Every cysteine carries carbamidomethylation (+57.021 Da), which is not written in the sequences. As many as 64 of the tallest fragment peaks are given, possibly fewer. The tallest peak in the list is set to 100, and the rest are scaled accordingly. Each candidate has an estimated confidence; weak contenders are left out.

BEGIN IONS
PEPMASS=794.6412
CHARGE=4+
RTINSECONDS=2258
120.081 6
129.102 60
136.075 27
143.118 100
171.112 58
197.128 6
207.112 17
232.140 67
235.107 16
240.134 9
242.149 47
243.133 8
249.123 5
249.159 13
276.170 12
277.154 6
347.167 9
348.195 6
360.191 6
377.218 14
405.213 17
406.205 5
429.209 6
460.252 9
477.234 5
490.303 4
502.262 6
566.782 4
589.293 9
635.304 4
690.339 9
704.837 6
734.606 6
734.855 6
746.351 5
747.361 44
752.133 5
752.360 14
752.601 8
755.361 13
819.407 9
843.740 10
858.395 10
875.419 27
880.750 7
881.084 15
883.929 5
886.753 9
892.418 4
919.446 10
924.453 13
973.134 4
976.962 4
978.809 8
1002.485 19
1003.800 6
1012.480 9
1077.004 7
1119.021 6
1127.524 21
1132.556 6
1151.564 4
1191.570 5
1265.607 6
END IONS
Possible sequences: {"GIAYIEFKTEADAEKTFEEKQGTEIDGR": "confident"}
Calculated monoisotopic mass: 3174.5357 Da
Mass error: -0.0 ppm
Matched intensity: 79%
Backbone bonds with an ion: 24 of 27
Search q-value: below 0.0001
From protein: Nucleolin (NCL, P19338)
Residues: 430-457
Species: Homo sapiens
Residues the ladder does not order: G1-I2, F17-E18, G27-R28
Fragment assignments: y2 +GR 232.14 | y3 +D 347.17 | y4 +I 460.25 | y5 +E 589.29 | y6 +T 690.34 | y7 +G 747.36 | y8 +Q 875.42 | y9++ +K 502.26 | y10 +E 1132.56 | y10++ 566.78 | y12++ +FE 704.84 | y13++ +T 755.36 | y14++ +K 819.41 | y15++ +E 883.93 | y16++ +A 919.45 | y17++ +D 976.96 | y18++ +A 1012.48 | y19++ +E 1077.00 | y20++ +T 1127.52 | y21++ +K 1191.57 | y22+++ +F 843.74 | y23+++ +E 886.75 | y24+++ +I 924.45 | y25+++ +Y 978.81 | y26+++ +A 1002.49 | b2 +GI 171.11 | b3 +A 242.15 | b4 +Y 405.21 | y8-NH3 858.40 | y8-H2O++ 429.21 | y13-H2O++ 746.35 | y20-NH3++ 1119.02 | a2 143.12 | a4 377.22 | internal AY-CO 207.11 | internal AY 235.11 | internal IE 243.13 | internal TF 249.12 | internal YI-CO 249.16 | internal FK 276.17 | internal YI 277.15 | internal AYIE 477.23 | immonium F 120.08 | immonium Y 136.08

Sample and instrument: The sample was obtained from Homo sapiens. Experimental condition: treatment: untreated. Protease for the digest: trypsin. Acquisition: HCD on Orbitrap Exploris 240.